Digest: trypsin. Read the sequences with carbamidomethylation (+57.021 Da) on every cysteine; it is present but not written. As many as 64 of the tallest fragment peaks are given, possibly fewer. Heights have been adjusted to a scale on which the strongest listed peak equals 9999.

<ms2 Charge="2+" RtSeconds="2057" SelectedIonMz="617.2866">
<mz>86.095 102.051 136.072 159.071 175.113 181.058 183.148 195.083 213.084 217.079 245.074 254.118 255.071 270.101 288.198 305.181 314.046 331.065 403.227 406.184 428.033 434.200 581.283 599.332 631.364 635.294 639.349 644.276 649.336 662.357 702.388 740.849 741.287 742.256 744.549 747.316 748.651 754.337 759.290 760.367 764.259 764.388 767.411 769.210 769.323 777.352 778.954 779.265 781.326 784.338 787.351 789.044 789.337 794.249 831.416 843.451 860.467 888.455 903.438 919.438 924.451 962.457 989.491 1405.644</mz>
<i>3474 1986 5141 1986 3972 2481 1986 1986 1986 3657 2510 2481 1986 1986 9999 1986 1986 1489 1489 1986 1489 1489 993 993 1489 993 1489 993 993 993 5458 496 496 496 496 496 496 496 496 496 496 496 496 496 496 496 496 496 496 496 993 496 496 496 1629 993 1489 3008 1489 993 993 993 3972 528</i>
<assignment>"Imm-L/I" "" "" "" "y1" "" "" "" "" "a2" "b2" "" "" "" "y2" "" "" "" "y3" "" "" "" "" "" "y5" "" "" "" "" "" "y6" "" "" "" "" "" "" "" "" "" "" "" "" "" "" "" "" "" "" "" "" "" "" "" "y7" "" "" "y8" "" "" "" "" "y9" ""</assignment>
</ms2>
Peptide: DETGEAIDDLR
Estimated confidence: confident, 99%
PTMs: none
Precursor mass error: +5.3 ppm
Explained intensity: 40%
Neutral mass: 1232.559 Da